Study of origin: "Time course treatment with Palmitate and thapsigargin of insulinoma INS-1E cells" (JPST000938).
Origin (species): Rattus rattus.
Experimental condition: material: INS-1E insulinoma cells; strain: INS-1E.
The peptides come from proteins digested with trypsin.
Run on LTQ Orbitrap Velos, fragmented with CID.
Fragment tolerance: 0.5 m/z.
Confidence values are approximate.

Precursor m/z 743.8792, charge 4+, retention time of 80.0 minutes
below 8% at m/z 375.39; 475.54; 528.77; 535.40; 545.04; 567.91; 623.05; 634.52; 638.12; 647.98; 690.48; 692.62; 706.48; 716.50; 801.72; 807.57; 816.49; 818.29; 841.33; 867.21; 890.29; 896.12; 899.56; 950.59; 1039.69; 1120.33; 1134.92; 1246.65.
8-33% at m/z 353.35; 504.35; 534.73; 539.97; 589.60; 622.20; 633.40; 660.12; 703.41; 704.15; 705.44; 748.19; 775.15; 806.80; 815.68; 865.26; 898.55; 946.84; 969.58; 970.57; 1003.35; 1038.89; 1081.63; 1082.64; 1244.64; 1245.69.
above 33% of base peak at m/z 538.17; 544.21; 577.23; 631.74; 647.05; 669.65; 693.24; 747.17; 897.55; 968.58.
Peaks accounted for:
| m/z | ion |
|---|---|
| 353.35 | b3++ |
| 375.39 | y3 |
| 504.35 | y4 |
| 539.97 | b6++ |
| 544.21 | b11+++ |
| 577.23 | b12+++ |
| 589.60 | b7++ |
| 631.74 | b13+++ |
| 633.40 | y5 |
| 634.52 | y5 isotope |
| 647.05 | b8++ |
| 703.41 | b9++ |
| 705.44 | b3 |
| 706.48 | b3 isotope |
| 716.50 | y6-H2O |
| 747.17 | b10++ or b16+++ |
| 815.68 | b11++ |
| 865.26 | b12++ |
| 897.55 | y7 |
| 946.84 | b13++ |
| 950.59 | y8-H2O |
| 968.58 | y8 |
| 969.58 | y8 isotope |
| 1003.35 | b14++ |
| 1038.89 | b15++ |
| 1081.63 | y9 |
| 1082.64 | y9 isotope |
| 1120.33 | b16++ |
| 1134.92 | y19++ |
| 1244.64 | y10 |
| 1245.69 | y10 isotope |
ID: (itraq8)-ERDPFEVDLSHVYLAYTEESLR [99%]
PTMs: an iTRAQ 8-plex tag on the N-terminus | Formula: C126[13C]7H202N33[15N]O43 | Monoisotopic mass: 2971.4870 Da | Mass error: +0.2 ppm | Bonds covered: 14 of 21 | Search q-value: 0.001 | Observed mass: 2971.488 Da